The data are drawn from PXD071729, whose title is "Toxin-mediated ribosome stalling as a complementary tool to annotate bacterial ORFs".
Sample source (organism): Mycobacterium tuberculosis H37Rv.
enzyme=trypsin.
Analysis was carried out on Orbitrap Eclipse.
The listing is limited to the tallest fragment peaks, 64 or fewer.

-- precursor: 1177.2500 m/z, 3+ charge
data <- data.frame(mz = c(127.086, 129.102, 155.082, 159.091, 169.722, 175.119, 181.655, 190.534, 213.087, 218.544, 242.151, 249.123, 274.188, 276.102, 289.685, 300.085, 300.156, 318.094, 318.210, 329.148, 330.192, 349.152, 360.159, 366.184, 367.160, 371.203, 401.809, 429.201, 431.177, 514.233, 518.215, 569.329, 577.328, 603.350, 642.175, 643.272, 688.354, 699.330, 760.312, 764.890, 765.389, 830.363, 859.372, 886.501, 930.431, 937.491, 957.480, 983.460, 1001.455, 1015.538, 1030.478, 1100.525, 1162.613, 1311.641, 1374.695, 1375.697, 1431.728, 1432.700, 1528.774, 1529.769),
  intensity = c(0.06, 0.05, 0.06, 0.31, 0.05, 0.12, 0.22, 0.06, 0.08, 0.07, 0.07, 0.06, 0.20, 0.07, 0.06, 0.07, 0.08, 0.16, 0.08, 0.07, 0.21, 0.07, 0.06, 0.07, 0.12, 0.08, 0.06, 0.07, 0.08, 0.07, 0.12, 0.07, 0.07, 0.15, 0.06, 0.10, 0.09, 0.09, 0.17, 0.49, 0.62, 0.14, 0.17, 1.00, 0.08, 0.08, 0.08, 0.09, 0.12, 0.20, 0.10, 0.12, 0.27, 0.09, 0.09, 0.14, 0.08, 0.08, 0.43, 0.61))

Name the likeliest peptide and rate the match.
DSDLSNQVAAVTSLAWLTEPGPDFEPSVSLEVR
Confidence in the match: 0.99

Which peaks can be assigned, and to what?
PG-CO internal 127.09; PG internal 155.08; imm. W 159.09; y1 175.12; PD internal 213.09; VAA internal 242.15; y2 274.19; b3-H2O 300.09; b3 318.09; PDF internal 360.16; PGPD internal 367.16; b4 431.18; PGPDF internal 514.23; b5 518.22; y5 603.35; PGPDFE internal 643.27; b7 760.31; y14 2+ 764.89; y14 2+ isotope 765.39; b8 859.37; y8 886.50; b9 930.43; b10 1001.46; y9 1015.54; b11 1100.53; y10 1162.61; y12 1374.70; y12 isotope 1375.70; y13 1431.73; y14 1528.77; y14 isotope 1529.77

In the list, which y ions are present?
y1, y2, y5, y8, y9, y10, y12, y13 and y14.

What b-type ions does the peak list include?
b3, b4, b5, b7, b8, b9, b10 and b11.

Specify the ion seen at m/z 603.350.
It is y5 at m/z 603.350: the last 5 residues (SLEVR), charge 1+.